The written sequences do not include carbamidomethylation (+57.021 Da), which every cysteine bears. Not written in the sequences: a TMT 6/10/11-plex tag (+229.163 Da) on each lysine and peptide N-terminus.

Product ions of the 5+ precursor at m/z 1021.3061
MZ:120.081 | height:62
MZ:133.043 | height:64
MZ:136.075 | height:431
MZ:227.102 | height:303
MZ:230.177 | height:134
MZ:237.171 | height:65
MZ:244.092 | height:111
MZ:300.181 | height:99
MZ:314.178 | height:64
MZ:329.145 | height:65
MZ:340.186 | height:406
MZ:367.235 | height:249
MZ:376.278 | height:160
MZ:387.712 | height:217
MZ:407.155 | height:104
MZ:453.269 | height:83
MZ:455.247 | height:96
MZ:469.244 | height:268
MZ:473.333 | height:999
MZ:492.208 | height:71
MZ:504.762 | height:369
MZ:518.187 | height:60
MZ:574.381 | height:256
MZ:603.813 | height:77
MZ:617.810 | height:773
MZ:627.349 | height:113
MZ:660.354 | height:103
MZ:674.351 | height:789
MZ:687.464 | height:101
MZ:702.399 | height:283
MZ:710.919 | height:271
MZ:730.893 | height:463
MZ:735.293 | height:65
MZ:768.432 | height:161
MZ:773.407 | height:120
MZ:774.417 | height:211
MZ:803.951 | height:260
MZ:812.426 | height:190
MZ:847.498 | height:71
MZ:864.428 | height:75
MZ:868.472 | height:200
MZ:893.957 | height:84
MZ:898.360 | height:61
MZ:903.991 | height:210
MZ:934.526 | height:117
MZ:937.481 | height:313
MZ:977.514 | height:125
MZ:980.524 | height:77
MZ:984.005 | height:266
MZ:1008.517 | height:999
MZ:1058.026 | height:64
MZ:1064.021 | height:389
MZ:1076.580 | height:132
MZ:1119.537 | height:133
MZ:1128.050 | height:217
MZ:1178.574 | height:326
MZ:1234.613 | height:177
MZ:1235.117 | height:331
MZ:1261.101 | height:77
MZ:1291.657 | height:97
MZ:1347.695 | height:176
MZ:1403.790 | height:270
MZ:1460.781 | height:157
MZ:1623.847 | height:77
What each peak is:
376.278,y1 +K
473.333,y2 +P
237.171,y2²⁺
574.381,y3 +T
687.464,y4 +L
847.498,y5 +C
934.526,y6 +S
710.919,y8²⁺ +KE
768.432,y9²⁺ +D
803.951,y10²⁺ +A
868.472,y11²⁺ +E
903.991,y12²⁺ +A
984.005,y13²⁺ +C
1064.021,y14²⁺ +C
1128.050,y15²⁺ +Q
1178.574,y16²⁺ +T
1235.117,y17²⁺ +L
1291.657,y18²⁺ +I
367.235,b1 +H
627.349,b3 +PY
314.178,b3²⁺
774.417,b4 +F
387.712,b4²⁺
937.481,b5 +Y
469.244,b5²⁺
1008.517,b6 +A
504.762,b6²⁺
1234.613,b8 +PE
617.810,b8²⁺
1347.695,b9 +L
674.351,b9²⁺
1460.781,b10 +L
730.893,b10²⁺
1623.847,b11 +Y
812.426,b11²⁺
893.957,b12²⁺ +Y
1058.026,b15²⁺ +AEQ
1261.101,b18²⁺ +YNE
1403.790,y8-NH3
702.399,y8-NH3²⁺
1119.537,y15-NH3²⁺
980.524,a6
227.102,internal PE
244.092,internal NE
329.145,internal AEQ
340.186,internal PEL
407.155,internal YNE
453.269,internal PELL
492.208,internal YAEQ
120.081,F immonium
133.043,C(cam) immonium
136.075,Y immonium
What it could be:
1. HPYFYAPELLYYAEQYNEILTQCCAEADKESCLTPK | almost certain
PTMs: only the fixed ones
Calculated mass: 5101.4796 Da
Precursor error: +2.8 ppm
Bonds covered: 28 of 35
Measured neutral mass: 5101.494 Da
Residues the ladder does not order: P2-Y3, P7-E8, A13-Q15, Y16-E18, K29-E30

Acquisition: Material from Mus musculus was analysed. The proteins were cleaved with trypsin. Instrument and fragmentation method: Orbitrap Exploris 240, HCD.